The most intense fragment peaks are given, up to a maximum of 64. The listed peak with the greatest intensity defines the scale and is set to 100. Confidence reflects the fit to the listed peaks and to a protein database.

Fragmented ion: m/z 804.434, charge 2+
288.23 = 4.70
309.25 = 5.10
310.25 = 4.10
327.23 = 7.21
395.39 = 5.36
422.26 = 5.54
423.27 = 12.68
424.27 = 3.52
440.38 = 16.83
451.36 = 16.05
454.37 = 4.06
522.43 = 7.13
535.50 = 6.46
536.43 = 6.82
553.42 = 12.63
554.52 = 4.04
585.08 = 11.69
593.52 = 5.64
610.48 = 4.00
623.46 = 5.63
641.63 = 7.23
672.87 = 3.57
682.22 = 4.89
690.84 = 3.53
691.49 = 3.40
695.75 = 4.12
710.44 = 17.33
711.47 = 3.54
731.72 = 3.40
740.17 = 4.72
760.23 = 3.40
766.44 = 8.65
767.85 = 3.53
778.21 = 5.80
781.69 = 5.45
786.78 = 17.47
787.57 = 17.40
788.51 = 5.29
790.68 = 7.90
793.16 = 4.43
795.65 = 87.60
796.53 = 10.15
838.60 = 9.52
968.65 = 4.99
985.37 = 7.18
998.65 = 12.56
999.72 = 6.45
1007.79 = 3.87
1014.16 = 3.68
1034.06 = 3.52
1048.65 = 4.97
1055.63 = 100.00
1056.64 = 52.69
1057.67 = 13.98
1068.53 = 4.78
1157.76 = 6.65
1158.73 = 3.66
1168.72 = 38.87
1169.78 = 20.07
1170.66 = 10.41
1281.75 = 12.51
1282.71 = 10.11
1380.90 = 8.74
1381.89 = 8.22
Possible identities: {"QVVIIGC[+57.0215]QSTAYLR": "99%"}
Modified residues: carbamidomethylation on C7
Matched intensity: 74%
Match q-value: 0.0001
Source protein: Uncharacterized protein (Tb05.45E22.690, Q57Z13)
Residues: 110-123
Neutral mass: 1606.853 Da
Residues the ladder does not order: Q1-V2, L13-R14
Assigned peaks: y2 288.23, b3-H2O 309.25, b3 327.23, b4-NH3 423.27, b4-NH3 isotope 424.27, b4 440.38, y3 451.36, y4 522.43, b5-H2O 535.50, b5-NH3 536.43, b5 553.42, b5 isotope 554.52, y10^2+ 585.08, b6-NH3 593.52, b6 610.48, y5 623.46, y11^2+ 641.63, y6 710.44, y6 isotope 711.47, p-H2O^2+ 795.65, y7 838.60, b9-NH3 968.65, y8 998.65, y8 isotope 999.72, y9 1055.63, y9 isotope 1056.64, b11 1157.76, b11 isotope 1158.73, y10 1168.72, y10 isotope 1169.78, y11 1281.75, y11 isotope 1282.71, y12 1380.90, y12 isotope 1381.89

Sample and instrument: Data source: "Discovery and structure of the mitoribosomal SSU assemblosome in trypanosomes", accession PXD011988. Organism: Trypanosoma brucei brucei TREU927. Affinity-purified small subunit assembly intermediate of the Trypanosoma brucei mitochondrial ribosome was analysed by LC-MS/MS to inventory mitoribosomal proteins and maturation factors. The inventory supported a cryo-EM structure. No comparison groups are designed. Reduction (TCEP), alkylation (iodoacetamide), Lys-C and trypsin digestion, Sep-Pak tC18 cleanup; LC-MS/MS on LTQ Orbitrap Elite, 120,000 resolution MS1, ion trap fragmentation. Conditions of this sample: strain: TREU927; material: affinity-purified mitoribosomal small subunit assembly intermediate. The proteins underwent trypsin digestion. The mass spectrometer used for acquisition was LTQ Orbitrap Elite. Fragment masses are of low resolution, good to about 0.5 m/z.